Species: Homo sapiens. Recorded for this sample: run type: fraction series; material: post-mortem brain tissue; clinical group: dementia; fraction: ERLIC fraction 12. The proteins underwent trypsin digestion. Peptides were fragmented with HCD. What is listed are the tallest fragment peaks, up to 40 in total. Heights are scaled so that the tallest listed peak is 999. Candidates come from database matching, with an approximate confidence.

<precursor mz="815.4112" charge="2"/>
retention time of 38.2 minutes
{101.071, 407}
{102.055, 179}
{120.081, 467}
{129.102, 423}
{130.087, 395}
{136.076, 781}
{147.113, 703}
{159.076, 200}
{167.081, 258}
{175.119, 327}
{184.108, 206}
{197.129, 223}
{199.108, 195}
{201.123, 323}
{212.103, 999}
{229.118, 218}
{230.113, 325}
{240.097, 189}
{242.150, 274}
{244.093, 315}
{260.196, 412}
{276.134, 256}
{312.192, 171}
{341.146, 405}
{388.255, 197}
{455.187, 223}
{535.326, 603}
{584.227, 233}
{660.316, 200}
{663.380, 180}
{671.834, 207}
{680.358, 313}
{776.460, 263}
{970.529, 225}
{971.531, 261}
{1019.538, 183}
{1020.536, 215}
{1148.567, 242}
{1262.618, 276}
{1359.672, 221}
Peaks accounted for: y1 +K = 147.113, y2 +I = 260.196, y3 +Q = 388.255, y4 +F = 535.326, y5 +Q = 663.380, y6 +L = 776.460, y8 +NE = 1019.538, y10 +NE = 1262.618, y11 +P = 1359.672, y11++ = 680.358, y1-H2O = 129.102, y1-NH3 = 130.087, y11-NH3++ = 671.834, internal-PNE = 341.146, internal-PNEN = 455.187, internal-PNENE = 584.227, Imm-Q = 101.071, Imm-E = 102.055, Imm-F = 120.081, y8 isotope = 1020.536
First choice: [+42.0106]-DIPNENELQFQIK
Confidence: 0.99
Chemical formula: C72H112N18O25
Precursor mass error: +2.0 ppm
Explained intensity: 51%
Bond coverage: 9 of 12
Protein match: AP-2 complex subunit beta (AP2B1, P63010)
Position in protein: 843-855